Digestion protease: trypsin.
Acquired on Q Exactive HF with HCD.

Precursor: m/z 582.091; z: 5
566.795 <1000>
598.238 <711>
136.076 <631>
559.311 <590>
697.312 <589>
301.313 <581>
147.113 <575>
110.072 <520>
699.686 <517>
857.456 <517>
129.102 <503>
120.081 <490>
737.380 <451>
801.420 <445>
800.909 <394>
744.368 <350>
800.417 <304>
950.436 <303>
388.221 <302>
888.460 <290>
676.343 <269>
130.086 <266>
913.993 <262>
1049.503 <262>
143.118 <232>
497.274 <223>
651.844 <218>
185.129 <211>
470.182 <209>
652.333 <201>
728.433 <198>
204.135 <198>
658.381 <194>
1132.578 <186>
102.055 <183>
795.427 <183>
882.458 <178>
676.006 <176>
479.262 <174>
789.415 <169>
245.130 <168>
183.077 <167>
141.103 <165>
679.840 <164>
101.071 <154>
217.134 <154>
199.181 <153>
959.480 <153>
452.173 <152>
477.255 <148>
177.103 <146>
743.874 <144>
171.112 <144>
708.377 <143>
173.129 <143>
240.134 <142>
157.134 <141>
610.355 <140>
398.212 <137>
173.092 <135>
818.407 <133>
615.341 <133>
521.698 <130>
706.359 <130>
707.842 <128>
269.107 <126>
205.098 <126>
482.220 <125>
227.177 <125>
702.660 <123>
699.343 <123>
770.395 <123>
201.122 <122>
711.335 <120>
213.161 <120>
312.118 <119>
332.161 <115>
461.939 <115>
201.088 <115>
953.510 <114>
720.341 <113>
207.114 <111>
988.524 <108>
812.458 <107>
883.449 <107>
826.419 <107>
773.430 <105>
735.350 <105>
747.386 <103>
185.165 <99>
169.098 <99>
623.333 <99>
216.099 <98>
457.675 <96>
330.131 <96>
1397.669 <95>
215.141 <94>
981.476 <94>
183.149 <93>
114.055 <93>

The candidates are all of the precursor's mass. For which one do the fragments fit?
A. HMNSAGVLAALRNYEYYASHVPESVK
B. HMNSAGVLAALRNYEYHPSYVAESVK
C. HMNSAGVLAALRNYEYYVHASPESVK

A
Compare the matched b and y ions: 17 for A, 14 for B and 14 for C.

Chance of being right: 0.99
Identified fragments:
ion	m/z
imm(E)	102.06
imm(H)	110.07
y1-H2O	129.10
y1-NH3	130.09
imm(Y)	136.08
y1	147.11
int(SAG)	216.10
b2	269.11
b4-H2O	452.17
b4	470.18
y9++	477.26
y5	559.31
b6	598.24
y16+++	652.33
y6	658.38
y17+++	676.01
y17+++ M+1	676.34
b7	697.31
y18+++	699.69
y19+++	737.38
y20+++	770.40
y21+++	789.42
y7	795.43
y8	882.46
y9	953.51